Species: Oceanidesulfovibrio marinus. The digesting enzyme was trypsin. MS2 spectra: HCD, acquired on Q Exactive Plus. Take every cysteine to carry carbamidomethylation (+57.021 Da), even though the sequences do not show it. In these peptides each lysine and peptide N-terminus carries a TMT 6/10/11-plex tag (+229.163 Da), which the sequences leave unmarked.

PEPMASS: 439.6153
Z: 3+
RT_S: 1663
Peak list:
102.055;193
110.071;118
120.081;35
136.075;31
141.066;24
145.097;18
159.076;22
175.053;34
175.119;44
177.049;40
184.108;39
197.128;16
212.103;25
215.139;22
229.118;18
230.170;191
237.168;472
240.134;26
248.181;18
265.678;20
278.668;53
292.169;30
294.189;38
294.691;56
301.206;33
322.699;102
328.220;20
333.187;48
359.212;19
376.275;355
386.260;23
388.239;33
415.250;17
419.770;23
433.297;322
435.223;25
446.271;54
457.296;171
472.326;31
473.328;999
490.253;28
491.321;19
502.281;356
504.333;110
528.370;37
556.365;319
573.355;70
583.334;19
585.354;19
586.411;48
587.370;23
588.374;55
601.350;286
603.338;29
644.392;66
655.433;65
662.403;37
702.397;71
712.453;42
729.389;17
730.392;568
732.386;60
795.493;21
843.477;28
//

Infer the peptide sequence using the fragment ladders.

A neutral mass of 1315.824 Da follows from the precursor at m/z 439.6153 with charge 3+.

Starting from water plus a proton (19.018), the y series reads from the C-terminus:
y1 376.275: +357.257 = K(+229.16)
y2 433.297: +57.022 = G
y3 504.333: +71.036 = A
y5 662.403: +158.070 = maybe A + S, or G + T; order not shown
From the last y ion to the intact peptide (MH+): 654.43 = unidentified residues

b series, reading in from the N-terminus, initial value a proton (1.007):
b 386.260: +385.253 = maybe R, or G + V, after taking off the terminal +229.16; order not shown
b 457.296: +71.036 = A
b 556.365: +99.069 = V
b 655.433: +99.068 = V
b 712.453: +57.020 = G

Joining the ladders at b 712.453 and y 504.333: 101.05 = T

The steps fix [385.253]AVVGTAGK, where a mass stands for residues that they leave open.

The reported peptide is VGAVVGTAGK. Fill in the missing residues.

- (tmt)-VG: calculated 385.253, observed 385.253
Total: 1315.823 Da calculated, 1315.824 Da from the precursor.

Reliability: 99%
Fragment assignments: 376.275: y1 | 433.297: y2 | 504.333: y3 | 662.403: y5 | 386.260: b2 | 457.296: b3 | 556.365: b4 | 655.433: b5 | 712.453: b6 | 587.370: y4-H2O | 294.189: y4-H2O^2 | 644.392: y5-H2O | 322.699: y5-H2O^2 | 795.493: b7-H2O | 528.370: a4 | 230.170: tag ion